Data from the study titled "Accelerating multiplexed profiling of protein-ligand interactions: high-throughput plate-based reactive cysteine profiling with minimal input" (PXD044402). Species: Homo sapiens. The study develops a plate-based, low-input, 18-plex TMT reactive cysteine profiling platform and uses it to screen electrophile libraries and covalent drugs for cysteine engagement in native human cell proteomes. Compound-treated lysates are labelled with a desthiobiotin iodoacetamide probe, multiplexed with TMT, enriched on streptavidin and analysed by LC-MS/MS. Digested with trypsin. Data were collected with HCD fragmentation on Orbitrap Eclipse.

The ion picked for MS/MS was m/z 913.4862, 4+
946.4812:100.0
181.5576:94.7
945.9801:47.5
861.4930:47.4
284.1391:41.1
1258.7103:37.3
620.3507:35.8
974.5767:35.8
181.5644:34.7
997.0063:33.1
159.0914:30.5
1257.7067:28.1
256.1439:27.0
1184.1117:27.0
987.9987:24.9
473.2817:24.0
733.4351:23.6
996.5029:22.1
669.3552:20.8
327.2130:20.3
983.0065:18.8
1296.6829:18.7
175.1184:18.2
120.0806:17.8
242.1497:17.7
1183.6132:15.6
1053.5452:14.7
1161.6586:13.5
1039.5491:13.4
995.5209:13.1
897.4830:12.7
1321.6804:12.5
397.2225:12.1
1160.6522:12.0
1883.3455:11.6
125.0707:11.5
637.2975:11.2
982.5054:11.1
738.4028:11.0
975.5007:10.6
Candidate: AVRPWQWAWRPPPFDTLTTSPWLQLFINAR, 90%
PTMs: none
Formula: C176H252N46O40
Calculated mass: 3649.9099 Da
Backbone bonds with an ion: 14 of 29
Precursor neutral mass: 3649.916 Da
Assignments:
ion	m/z
imm(F)	120.0806
imm(W)	159.0914
y1	175.1184
int LQ	242.1497
int PW-28	256.1439
int PW	284.1391
b3	327.2130
int PWL	397.2225
y4	473.2817
y5	620.3507
b10^2	669.3552
y6	733.4351
b6	738.4028
y7	861.4930
b15^2	945.9801
b15^2 13C	946.4812
y8	974.5767
b16-17^2	987.9987
b8	995.5209
b16^2	996.5029
b16^2 13C	997.0063
y9	1160.6522
y9 13C	1161.6586
y10	1257.7067
y10 13C	1258.7103